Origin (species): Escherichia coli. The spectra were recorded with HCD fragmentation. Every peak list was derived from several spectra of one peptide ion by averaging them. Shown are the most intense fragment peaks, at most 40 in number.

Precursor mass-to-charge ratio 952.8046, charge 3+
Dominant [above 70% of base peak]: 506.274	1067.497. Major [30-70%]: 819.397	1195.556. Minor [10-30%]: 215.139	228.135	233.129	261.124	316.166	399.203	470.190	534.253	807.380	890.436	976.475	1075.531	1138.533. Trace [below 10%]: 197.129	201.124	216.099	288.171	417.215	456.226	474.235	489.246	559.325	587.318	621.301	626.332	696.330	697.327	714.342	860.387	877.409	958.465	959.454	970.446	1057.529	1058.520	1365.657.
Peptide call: VQNTN(deam)GVYVVPAFTGLGAPYWDPYAR [85%]; else VQN(deam)TNGVYVVPAFTGLGAPYWDPYAR [15%]
Mods: deamidation on N5; Theoretical neutral mass: 2855.3919 Da; Share of listed intensity explained: 73%; Bond coverage: 12 of 25; Protein match: Glycerol kinase (glpK, P0A6F3); Protein's organism: Escherichia coli
Ions assigned (top candidate): [(197.129, "int(VP)"), (216.099, "int(NT)"), (228.135, "b2"), (233.129, "int(PY-CO)"), (261.124, "int(PY)"), (316.166, "int(PAF)"), (417.215, "int(PAFT)"), (474.235, "int(PAFTG)"), (489.246, "y4-NH3"), (506.274, "y4"), (534.253, "y8++"), (587.318, "int(PAFTGL)"), (621.301, "y5"), (696.330, "b7-H2O"), (714.342, "b7"), (807.380, "y6"), (860.387, "b8-NH3"), (877.409, "b8"), (958.465, "b9-H2O"), (959.454, "b9-NH3"), (970.446, "y7"), (976.475, "b9"), (1057.529, "b10-H2O"), (1058.520, "b10-NH3"), (1067.497, "y8"), (1138.533, "y9"), (1195.556, "y10"), (1365.657, "y12")]